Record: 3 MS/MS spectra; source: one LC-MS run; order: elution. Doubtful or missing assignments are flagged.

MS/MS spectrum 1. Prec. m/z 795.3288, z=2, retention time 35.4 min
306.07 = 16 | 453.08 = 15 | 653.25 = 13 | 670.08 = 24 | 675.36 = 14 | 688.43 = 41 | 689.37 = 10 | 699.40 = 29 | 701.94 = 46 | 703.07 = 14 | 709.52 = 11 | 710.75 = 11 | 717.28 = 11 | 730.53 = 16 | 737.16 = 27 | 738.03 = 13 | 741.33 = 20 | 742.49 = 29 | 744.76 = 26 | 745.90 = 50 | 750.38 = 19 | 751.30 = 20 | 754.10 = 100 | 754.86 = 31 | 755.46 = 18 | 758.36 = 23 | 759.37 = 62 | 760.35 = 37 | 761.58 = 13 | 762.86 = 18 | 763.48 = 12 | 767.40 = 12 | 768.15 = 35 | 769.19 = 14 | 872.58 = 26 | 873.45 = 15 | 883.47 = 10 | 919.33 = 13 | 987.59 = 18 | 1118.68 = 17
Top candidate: EGHM[Oxidation]MDALY[Phospho]AQVK at M+1 (95%)
Assignments: y11++ at 701.94, y5 at 688.43, b6-H2O at 699.40, y7 at 872.58, y8 at 987.59, y9 at 1118.68, y12++ at 730.53, b3-H2O at 306.07, y7 iso1 at 873.45, b4-H2O at 453.08, b6 at 717.28, y5 iso1 at 689.37, b8-H2O at 883.47

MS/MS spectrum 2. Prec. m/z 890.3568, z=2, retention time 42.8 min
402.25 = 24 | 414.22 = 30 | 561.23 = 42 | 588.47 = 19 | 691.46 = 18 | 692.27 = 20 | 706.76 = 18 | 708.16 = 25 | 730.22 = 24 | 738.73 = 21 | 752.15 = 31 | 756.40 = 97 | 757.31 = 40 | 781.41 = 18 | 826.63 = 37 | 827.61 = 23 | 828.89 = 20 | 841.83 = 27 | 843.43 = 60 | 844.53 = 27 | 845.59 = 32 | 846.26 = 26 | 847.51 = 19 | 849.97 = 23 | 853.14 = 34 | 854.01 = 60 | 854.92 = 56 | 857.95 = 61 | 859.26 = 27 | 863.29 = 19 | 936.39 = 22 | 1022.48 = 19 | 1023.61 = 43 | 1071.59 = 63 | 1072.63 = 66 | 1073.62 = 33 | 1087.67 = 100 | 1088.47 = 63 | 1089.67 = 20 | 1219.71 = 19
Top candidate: SDDY[Phospho]MPM[Oxidation]SPASVSAPK at M+1 (60%) or S[Phospho]DDYM[Oxidation]PMSPASVSAPK at M+1 (25%) or another sequence or form (15%)
These differ only in where the modification sits.
Assignments (first sequence): y11 at 1087.67, y8 at 756.40, y11 iso1 at 1088.47, y9 at 843.43, b4 at 561.23, y8 iso1 at 757.31, y9 iso1 at 844.53, y15++ at 846.26, y4 at 402.25, b7 at 936.39, b5 at 692.27, y6 at 588.47

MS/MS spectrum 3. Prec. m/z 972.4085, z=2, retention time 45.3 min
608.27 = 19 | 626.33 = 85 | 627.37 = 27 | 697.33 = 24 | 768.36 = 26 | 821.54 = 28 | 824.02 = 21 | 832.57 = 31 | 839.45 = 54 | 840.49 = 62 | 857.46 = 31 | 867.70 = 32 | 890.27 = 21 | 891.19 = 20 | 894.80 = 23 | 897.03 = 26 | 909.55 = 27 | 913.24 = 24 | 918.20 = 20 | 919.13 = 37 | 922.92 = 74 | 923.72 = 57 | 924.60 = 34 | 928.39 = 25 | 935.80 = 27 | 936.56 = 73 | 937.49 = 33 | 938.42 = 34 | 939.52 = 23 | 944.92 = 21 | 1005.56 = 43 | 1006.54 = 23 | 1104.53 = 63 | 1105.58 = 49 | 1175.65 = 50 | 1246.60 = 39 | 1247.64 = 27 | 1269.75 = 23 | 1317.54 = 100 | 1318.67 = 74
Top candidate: YFEADPPGQVAAS[Phospho]PDPTT at M+1 (80%) or another sequence or form (20%)
Assignments: y13 at 1317.54, b5 at 626.33, p-H3PO4++ at 922.92, y13 iso1 at 1318.67, b10 at 1104.53, y9-H3PO4 at 840.49, y8 at 839.45, b11 at 1175.65, b10 iso1 at 1105.58, b9 at 1005.56, b12 at 1246.60, y9 at 938.42, b5 iso1 at 627.37, b12 iso1 at 1247.64, y7 at 768.36, y6 at 697.33, y9 iso1 at 939.52, b9 iso1 at 1006.54, b5-H2O at 608.27

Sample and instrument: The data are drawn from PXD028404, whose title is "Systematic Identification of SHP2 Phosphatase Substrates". Derived from Homo sapiens. EGF-stimulated HEK293 cells; tryptic digestion; phosphopeptides enriched by PolyMAC after immunoprecipitation, or by PT66 pY antibody plus PolyMAC for global analysis; LC-MS/MS on LTQ Orbitrap Velos; Proteome Discoverer 2.2. Sample details: strain: HEK293 SHP2 knockout; material: cells; genotype: wild-type SHP2; treatment: EGF; extract: global, PT66 phosphotyrosine antibody and PolyMAC enrichment. Proteins were proteolysed with trypsin. The peptide ions were fragmented by CID; the mass spectrometer was LTQ Orbitrap Velos. Fragment masses are of low resolution, good to about 0.5 m/z.